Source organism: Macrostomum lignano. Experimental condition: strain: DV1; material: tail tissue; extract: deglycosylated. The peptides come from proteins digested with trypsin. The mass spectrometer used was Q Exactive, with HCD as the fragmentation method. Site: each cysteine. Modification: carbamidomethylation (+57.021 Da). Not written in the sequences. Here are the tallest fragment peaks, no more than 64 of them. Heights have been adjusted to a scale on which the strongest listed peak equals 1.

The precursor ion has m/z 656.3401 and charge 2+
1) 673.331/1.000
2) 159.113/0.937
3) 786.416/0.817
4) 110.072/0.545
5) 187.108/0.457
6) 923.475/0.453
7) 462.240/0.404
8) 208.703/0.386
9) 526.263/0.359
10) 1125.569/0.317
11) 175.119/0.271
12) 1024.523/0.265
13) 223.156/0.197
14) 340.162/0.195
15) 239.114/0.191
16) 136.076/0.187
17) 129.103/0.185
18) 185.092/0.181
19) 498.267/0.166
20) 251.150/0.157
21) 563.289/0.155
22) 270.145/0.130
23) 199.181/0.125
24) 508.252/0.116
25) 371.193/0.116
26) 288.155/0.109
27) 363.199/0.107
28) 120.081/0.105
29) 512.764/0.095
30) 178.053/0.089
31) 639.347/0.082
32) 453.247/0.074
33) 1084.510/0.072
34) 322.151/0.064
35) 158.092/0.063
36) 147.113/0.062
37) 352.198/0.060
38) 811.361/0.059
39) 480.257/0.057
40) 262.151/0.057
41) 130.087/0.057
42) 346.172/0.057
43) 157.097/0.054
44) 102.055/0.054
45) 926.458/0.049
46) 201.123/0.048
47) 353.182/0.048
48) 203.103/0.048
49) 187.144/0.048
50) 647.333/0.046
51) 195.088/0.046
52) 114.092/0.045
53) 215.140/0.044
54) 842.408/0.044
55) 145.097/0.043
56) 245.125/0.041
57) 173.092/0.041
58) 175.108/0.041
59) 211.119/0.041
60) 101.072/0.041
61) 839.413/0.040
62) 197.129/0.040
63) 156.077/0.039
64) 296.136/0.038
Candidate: SVTTHIFYTSR
Match confidence: near certain, 99%
Modifications: none; Formula: C59H90N16O18; Monoisotopic mass: 1310.6619 Da; Precursor mass error: +2.9 ppm; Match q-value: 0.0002; Order not fixed by the main ion series: S1-V2
Peak identities:
1) 673.331/1.000 (y5)
2) 159.113/0.937 (a2)
3) 786.416/0.817 (b7)
4) 110.072/0.545 (immonium H)
5) 187.108/0.457 (b2)
6) 923.475/0.453 (y7)
7) 462.240/0.404 (y7++)
8) 208.703/0.386 (unassigned)
9) 526.263/0.359 (b5)
10) 1125.569/0.317 (y9)
11) 175.119/0.271 (y1)
12) 1024.523/0.265 (y8)
13) 223.156/0.197 (int(HI-CO))
14) 340.162/0.195 (int(TTH))
15) 239.114/0.191 (int(TH))
16) 136.076/0.187 (immonium Y)
17) 129.103/0.185 (unassigned)
18) 185.092/0.181 (int(TT-H2O))
19) 498.267/0.166 (a5)
20) 251.150/0.157 (int(HI))
21) 563.289/0.155 (y9++)
22) 270.145/0.130 (b3-H2O)
23) 199.181/0.125 (unassigned)
24) 508.252/0.116 (b5-H2O)
25) 371.193/0.116 (b4-H2O)
26) 288.155/0.109 (b3)
27) 363.199/0.107 (y3)
28) 120.081/0.105 (immonium F)
29) 512.764/0.095 (y8++)
30) 178.053/0.089 (unassigned)
31) 639.347/0.082 (b6)
32) 453.247/0.074 (int(TTHI))
33) 1084.510/0.072 (unassigned)
34) 322.151/0.064 (int(TTH-H2O))
35) 158.092/0.063 (y1-NH3)
36) 147.113/0.062 (unassigned)
37) 352.198/0.060 (int(THI))
38) 811.361/0.059 (unassigned)
39) 480.257/0.057 (unassigned)
40) 262.151/0.057 (y2)
41) 130.087/0.057 (unassigned)
42) 346.172/0.057 (y3-NH3)
43) 157.097/0.054 (unassigned)
44) 102.055/0.054 (unassigned)
45) 926.458/0.049 (unassigned)
46) 201.123/0.048 (int(VT))
47) 353.182/0.048 (unassigned)
48) 203.103/0.048 (int(TT))
49) 187.144/0.048 (unassigned)
50) 647.333/0.046 (prec-H2O++)
51) 195.088/0.046 (unassigned)
52) 114.092/0.045 (unassigned)
53) 215.140/0.044 (unassigned)
54) 842.408/0.044 (unassigned)
55) 145.097/0.043 (unassigned)
56) 245.125/0.041 (y2-NH3)
57) 173.092/0.041 (unassigned)
58) 175.108/0.041 (int(TT-CO))
59) 211.119/0.041 (int(TH-CO))
60) 101.072/0.041 (unassigned)
61) 839.413/0.040 (unassigned)
62) 197.129/0.040 (unassigned)
63) 156.077/0.039 (unassigned)
64) 296.136/0.038 (unassigned)